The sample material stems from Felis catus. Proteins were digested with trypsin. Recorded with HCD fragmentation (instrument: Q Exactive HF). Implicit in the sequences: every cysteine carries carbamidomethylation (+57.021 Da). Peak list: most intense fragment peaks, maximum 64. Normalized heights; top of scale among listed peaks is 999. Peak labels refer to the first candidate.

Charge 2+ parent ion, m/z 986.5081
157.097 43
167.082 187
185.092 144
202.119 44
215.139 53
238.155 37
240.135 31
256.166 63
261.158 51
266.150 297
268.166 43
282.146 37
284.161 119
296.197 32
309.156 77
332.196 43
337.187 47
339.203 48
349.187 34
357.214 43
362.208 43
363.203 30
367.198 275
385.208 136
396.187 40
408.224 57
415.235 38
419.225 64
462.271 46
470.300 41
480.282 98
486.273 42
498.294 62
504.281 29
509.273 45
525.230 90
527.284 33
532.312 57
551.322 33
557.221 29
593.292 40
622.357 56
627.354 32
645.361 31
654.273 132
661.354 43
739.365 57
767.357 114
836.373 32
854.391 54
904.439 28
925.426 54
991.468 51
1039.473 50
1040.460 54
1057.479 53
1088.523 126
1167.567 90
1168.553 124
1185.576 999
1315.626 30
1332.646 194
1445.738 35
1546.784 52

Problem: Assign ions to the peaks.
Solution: 261.158 y2+, 332.196 y3+, 419.225 y4+, 532.312 y5+, 661.354 y6+, 904.439 y8+, 991.468 y9+, 1088.523 y10+, 1185.576 y11+, 593.292 y11++, 1332.646 y12+, 1445.738 y13+, 1546.784 y14+, 240.135 b3+, 527.284 b6+, 1167.567 y11-H2O+, 1168.553 y11-NH3+, 1315.626 y12-NH3+, 309.156 b4-H2O+, 408.224 b5-H2O+, 509.273 b6-H2O+, 622.357 b7-H2O+, 157.097 internal-PS-CO, 167.082 internal-PS-H2O, 185.092 internal-PS, 215.139 internal-TL, 266.150 internal-PSV-H2O, 282.146 internal-PPS, 284.161 internal-PSV, 362.208 internal-TLF, 385.208 internal-PSVT, 396.187 internal-PPSN, 498.294 internal-PSVTL, 525.230 internal-PPSNE, 557.221 internal-PSNEE, 645.361 internal-PSVTLF, 654.273 internal-PPSNEE

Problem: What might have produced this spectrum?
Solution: AAPSVTLFPPSNEELSANK
Confidence: very high

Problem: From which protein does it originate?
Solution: Ig lambda variable (A0A291NHA0), residues 134 to 152; it is shared, with other genes numbering 3.

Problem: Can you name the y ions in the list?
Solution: y2, y3, y4, y5, y6, y8, y9, y10, y11, y12, y13 and y14.

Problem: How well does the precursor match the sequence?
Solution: The mass error is +3.4 ppm, as the calculated m/z is 986.5047.

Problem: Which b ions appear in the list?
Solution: b3 and b6.